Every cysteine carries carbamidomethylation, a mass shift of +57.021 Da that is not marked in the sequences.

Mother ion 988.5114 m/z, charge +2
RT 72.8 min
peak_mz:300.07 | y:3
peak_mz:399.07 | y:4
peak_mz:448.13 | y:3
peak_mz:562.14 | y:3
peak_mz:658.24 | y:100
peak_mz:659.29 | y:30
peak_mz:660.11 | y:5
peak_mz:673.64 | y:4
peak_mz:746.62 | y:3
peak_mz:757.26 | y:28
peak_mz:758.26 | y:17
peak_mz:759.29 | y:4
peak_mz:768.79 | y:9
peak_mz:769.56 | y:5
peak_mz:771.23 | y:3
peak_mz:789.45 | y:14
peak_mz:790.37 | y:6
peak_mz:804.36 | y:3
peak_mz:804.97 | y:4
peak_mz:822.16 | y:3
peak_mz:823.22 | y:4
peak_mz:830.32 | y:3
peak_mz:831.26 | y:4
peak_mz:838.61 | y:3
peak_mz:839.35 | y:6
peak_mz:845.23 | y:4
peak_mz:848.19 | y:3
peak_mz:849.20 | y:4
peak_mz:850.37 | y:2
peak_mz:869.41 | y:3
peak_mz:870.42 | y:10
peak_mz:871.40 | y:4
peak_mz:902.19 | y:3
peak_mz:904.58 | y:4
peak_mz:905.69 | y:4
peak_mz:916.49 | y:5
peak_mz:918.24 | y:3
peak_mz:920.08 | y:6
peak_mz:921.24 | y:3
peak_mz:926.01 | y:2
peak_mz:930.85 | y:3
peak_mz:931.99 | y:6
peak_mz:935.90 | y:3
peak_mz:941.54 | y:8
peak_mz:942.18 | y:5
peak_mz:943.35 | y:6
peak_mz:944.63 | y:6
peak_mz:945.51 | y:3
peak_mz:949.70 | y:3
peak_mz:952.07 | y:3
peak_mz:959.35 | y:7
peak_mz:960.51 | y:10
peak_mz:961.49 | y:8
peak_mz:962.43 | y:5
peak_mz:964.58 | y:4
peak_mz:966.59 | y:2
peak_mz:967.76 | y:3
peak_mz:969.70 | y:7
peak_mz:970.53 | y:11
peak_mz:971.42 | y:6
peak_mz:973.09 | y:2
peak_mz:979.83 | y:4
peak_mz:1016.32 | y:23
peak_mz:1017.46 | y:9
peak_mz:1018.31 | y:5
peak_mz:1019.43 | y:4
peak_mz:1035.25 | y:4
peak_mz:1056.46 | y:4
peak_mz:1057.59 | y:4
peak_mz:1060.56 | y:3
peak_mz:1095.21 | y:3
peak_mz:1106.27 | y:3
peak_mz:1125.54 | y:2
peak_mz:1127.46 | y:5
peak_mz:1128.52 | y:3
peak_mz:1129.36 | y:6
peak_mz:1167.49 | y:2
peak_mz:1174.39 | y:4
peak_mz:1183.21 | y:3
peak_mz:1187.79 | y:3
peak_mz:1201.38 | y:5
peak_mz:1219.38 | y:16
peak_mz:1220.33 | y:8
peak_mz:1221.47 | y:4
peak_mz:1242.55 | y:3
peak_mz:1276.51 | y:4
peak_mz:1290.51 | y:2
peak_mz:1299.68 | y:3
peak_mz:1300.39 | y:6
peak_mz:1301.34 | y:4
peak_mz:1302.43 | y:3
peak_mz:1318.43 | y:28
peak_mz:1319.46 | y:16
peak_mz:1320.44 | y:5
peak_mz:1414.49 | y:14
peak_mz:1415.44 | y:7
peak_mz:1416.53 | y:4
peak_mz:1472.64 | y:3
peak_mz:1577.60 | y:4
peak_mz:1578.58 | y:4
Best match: IWVYN[Deamidated]GDADAIVPLTATR - 98%
Theoretical neutral mass: 1975.0051 Da; Intensity explained: 53%; Observed mass: 1975.008 Da
Peak assignments: y4 (448.13); y6 (658.24); y7 (757.26); y8 (870.42); y9 (941.54); y10 (1056.46); y11 (1127.46); y12 (1242.55); y14 (1414.49); y15 (1577.60); y15^2 (789.45); b2 (300.07); b3 (399.07); b4 (562.14); b7 (849.20); b9 (1035.25); b10 (1106.27); b11 (1219.38); b12 (1318.43); b7-18 (831.26); b8-18 (902.19); b11-18 (1201.38); b12-18 (1300.39); y6 M+1 (659.29); y7 M+1 (758.26); b7 M+1 (850.37); y8 M+1 (871.40); y11 M+1 (1128.52); b11 M+1 (1220.33); b12 M+1 (1319.46); y15 M+1 (1578.58)

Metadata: Peptides were produced with trypsin as the protease. Fragmentation was done with CID. Fragment m/z values are accurate only to about 0.5.